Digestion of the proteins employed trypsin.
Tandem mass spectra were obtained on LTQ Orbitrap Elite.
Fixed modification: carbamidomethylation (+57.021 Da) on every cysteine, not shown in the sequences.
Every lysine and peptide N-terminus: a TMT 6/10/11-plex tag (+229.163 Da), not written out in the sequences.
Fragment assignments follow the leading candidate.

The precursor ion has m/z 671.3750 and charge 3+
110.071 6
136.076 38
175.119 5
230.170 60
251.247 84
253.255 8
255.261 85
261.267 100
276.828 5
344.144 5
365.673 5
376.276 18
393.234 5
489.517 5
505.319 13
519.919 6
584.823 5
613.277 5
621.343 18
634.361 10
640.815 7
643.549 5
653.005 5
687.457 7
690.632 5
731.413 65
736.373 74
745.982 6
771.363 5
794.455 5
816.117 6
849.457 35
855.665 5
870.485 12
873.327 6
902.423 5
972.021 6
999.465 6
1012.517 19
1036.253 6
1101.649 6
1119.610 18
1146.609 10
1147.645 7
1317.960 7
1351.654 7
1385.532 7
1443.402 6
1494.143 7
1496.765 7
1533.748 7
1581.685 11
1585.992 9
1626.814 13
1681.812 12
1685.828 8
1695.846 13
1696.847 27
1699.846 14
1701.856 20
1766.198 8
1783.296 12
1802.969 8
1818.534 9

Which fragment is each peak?
y1 (376.28) | y2 (505.32) | y3 (634.36) | y4 (731.41) | b1 (393.23) | b3 (621.34) | b4 (736.37) | b5 (849.46) | b6 (1012.52) | y5-NH3 (870.49) | internal-IDD (344.14) | imm(Y) (136.08) | whole tag (230.17)

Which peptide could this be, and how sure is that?
YIDDIYLRPEEK
Certainty: near certain, 99%
Other contenders: nothing close

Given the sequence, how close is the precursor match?
0.0 ppm, based on a calculated m/z of 671.3750.

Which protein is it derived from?
Uncharacterized protein (MGAL_10B000006, A0A8B6E8L3), residues 140 to 151.